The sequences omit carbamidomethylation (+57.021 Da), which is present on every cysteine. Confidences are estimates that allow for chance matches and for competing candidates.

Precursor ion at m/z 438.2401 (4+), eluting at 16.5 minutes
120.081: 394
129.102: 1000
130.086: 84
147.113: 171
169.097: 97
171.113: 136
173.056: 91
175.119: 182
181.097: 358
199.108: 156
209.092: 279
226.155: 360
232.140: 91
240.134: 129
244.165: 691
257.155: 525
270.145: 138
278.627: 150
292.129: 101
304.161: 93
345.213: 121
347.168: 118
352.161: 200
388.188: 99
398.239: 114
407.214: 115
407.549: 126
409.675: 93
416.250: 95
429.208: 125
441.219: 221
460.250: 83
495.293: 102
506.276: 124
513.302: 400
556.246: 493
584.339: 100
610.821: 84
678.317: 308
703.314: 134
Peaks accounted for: {"y1 +K": 147.113, "y2 +P": 244.165, "y3 +T": 345.213, "y4 +A": 416.250, "y5 +P": 513.302, "y5++": 257.155, "y6 +A": 584.339, "y1-H2O": 129.102, "y1-NH3": 130.086, "y2-H2O": 226.155, "y4-H2O": 398.239, "y5-H2O": 495.293, "b2-H2O": 209.092, "a2": 199.108, "int APA": 240.134, "int PAT": 270.145}
Ranked matches:
#1 EPPKKAEEEKAPATPK - 0.90
Modified residues: none
Calculated monoisotopic mass: 1748.9309 Da
Error: +0.2 ppm
Backbone bonds with an ion: 6 of 15
Observed mass: 1748.931 Da
Residues the ladder does not order: E1-K10

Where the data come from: Sample origin: Homo sapiens. The sample: clinical group: histologically normal; time: adult; material: spinal cord; extract: basic reversed-phase peptide fractionation; method: basic reversed-phase fractionation, LTQ Orbitrap Elite; fraction: 09. Enzyme used for proteolysis: trypsin. Fragment ions were generated by HCD.